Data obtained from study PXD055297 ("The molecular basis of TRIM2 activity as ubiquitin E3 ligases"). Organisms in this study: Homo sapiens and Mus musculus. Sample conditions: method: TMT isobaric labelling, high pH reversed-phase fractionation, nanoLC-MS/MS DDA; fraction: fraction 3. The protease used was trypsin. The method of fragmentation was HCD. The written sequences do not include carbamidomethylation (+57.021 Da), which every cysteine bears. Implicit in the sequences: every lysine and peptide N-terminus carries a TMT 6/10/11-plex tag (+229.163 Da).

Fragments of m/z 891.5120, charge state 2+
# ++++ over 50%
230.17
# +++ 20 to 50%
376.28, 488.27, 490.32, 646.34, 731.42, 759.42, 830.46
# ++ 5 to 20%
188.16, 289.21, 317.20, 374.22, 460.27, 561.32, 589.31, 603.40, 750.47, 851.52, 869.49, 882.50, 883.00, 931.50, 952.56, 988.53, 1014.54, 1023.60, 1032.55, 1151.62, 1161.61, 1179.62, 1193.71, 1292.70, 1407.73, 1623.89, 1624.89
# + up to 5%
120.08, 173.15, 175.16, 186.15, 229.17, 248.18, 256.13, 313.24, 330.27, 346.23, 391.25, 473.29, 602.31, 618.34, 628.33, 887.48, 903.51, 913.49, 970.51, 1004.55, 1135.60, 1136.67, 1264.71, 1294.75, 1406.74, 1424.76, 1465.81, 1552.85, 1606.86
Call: SGNTGIATTFINK
Est. probability: 99%
Precursor error: +0.3 ppm | Intensity explained: 86% | Backbone bonds with an ion: 12 of 12 | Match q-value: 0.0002 | Order not fixed by the main ion series: none
Peak labels: intact tag 230.17 | b5 646.34 | y2 490.32 | b6 759.42 | y1 376.28 | a6 731.42 | b7 830.46 | b3 488.27 | y7 1023.60 | y3 603.40 | b4 589.31 | b9 1032.55 | a4 561.32 | b1 317.20 | b8 931.50 | y4 750.47 | y5 851.52 | b10 1179.62 | y6 952.56 | prec-NH3 2+ 883.00 | a3 460.27 | b9-H2O 1014.54 | prec-H2O 2+ 882.50 | b2 374.22 | a1 289.21 | b11 1292.70 | y9 1193.71 | b10-H2O 1161.61 | b12 iso1 1407.73 | a10 1151.62 | b12 1406.74 | y2-NH3 473.29 | b8-H2O 913.49 | a5 618.34 | y10 1294.75 | a8 903.51 | b5-H2O 628.33 | y12 1465.81 | immonium F 120.08 | a2 346.23 | a11 1264.71